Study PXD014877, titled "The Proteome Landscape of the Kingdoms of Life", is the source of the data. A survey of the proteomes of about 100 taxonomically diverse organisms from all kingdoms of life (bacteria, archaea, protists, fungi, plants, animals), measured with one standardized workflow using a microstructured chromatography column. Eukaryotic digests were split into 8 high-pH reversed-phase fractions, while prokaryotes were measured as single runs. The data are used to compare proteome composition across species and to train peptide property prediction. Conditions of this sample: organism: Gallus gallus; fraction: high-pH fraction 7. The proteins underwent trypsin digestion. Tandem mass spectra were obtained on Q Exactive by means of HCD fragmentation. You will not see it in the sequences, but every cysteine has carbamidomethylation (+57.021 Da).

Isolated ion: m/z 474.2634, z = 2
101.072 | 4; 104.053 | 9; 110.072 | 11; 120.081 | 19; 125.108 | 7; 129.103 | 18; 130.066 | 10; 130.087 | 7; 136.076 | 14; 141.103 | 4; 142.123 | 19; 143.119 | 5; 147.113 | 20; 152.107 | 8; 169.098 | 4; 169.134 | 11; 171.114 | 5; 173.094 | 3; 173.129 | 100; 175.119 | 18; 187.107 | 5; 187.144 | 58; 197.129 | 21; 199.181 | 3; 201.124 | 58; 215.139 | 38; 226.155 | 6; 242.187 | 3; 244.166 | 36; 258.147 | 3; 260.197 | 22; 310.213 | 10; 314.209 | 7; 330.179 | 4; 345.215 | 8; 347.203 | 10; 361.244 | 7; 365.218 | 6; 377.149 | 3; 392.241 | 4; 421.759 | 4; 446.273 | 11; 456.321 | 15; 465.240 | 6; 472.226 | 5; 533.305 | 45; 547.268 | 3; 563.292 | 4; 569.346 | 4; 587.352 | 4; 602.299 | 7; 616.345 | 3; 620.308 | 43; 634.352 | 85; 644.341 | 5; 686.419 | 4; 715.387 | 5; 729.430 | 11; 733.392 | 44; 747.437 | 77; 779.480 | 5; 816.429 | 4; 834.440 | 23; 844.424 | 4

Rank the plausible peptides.
LTLGSMTPK (high, 99%)

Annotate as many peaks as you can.
147.113 -> y1, 244.166 -> y2, 345.215 -> y3, 563.292 -> y5, 620.308 -> y6, 733.392 -> y7, 834.440 -> y8, 215.139 -> b2, 129.103 -> y1-H2O, 130.087 -> y1-NH3, 226.155 -> y2-H2O, 602.299 -> y6-H2O, 715.387 -> y7-H2O, 816.429 -> y8-H2O, 197.129 -> b2-H2O, 310.213 -> b3-H2O, 187.144 -> a2, 258.147 -> LGS internal, 377.149 -> GSMT internal, 104.053 -> M immonium

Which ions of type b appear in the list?
b2.

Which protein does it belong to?
Ankyrin repeat domain 13A (ANKRD13A, A0A8V0ZT30, Gallus gallus), residues 218 to 226.

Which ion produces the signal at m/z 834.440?
The ion y8 accounts for m/z 834.440: the last 8 residues (TLGSMTPK), charge 1+.

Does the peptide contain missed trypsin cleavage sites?
None present.